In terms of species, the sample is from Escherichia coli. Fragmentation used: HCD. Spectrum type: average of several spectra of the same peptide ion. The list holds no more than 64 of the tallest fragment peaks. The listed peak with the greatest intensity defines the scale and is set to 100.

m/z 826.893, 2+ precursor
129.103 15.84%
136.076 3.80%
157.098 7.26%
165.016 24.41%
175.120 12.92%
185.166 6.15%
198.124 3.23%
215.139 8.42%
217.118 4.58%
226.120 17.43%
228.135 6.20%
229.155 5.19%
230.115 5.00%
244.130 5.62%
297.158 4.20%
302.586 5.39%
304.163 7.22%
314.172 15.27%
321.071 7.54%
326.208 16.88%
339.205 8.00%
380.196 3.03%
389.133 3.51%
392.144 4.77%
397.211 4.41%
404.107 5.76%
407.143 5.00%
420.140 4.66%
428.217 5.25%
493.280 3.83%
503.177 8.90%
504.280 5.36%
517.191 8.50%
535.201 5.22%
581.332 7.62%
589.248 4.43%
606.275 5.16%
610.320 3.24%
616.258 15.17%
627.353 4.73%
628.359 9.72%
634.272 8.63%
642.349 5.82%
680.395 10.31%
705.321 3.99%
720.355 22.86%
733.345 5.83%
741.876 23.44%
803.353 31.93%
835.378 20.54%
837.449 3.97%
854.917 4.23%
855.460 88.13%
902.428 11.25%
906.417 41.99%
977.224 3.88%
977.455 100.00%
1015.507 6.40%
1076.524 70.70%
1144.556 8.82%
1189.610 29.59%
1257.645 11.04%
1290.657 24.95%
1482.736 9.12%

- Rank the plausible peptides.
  {"VGAC(diox)TLVAADSETVER": 0.99}

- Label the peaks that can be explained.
  175.120 (y1), 304.163 (y2), 504.280 (y4), 720.355 (y6), 835.378 (y7), 906.417 (y8), 977.455 (y9), 1076.524 (y10), 1189.610 (y11), 1290.657 (y12), 157.098 (b2), 228.135 (b3), 129.103 (a2), 215.139 (int TL)

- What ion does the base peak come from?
  You are looking at y9 at m/z 977.455, which corresponds to the last 9 residues (AADSETVER), charge 1+.

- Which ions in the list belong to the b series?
  b2 and b3.

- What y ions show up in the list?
  y1, y2, y4, y6, y7, y8, y9, y10, y11 and y12.

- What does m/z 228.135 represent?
  At m/z 228.135: b3, corresponding to the first 3 residues (VGA), charge 1+.